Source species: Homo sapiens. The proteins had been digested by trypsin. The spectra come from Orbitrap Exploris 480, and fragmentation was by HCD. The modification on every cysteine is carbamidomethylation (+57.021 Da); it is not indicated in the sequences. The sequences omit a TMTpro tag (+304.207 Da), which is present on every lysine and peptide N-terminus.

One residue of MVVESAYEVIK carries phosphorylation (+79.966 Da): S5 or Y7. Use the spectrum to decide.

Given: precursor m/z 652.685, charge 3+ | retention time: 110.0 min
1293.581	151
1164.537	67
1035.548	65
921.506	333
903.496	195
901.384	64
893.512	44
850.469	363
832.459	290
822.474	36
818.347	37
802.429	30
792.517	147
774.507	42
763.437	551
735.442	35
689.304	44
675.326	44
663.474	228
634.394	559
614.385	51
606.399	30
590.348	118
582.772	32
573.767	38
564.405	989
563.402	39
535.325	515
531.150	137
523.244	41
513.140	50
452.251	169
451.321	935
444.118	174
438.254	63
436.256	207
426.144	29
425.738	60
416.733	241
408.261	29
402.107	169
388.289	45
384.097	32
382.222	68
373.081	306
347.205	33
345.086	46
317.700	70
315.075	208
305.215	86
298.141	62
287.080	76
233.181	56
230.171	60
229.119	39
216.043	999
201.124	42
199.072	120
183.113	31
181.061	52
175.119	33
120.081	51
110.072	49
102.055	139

Site: Y7. Peptide: MVVESAY(ph)EVIK. Y7, not S5, is consistent with b5+ at 850.469, b6+ at 921.506 and y5+ at 1035.548.

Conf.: firm
What each peak is: 102.055 -> imm(E); 201.124 -> internal VE-CO; 216.043 -> imm(Y(ph)); 229.119 -> internal VE; 287.080 -> internal AY(ph)-CO; 305.215 -> whole tag; 315.075 -> internal AY(ph); 345.086 -> internal Y(ph)E-CO; 373.081 -> internal Y(ph)E; 384.097 -> internal SAY(ph)-H2O; 402.107 -> internal SAY(ph); 408.261 -> a1+; 436.256 -> b1+; 444.118 -> internal AY(ph)E; 451.321 -> y1+; 531.150 -> internal ESAY(ph); 535.325 -> b2+; 564.405 -> y2+; 606.399 -> a3+; 634.394 -> b3+; 663.474 -> y3+; 735.442 -> a4+; 763.437 -> b4+; 774.507 -> y4-H2O+; 792.517 -> y4+; 822.474 -> a5+; 832.459 -> b5-H2O+; 850.469 -> b5+; 893.512 -> a6+; 903.496 -> b6-H2O+; 921.506 -> b6+; 1035.548 -> y5+; 1164.537 -> b7+; 1293.581 -> b8+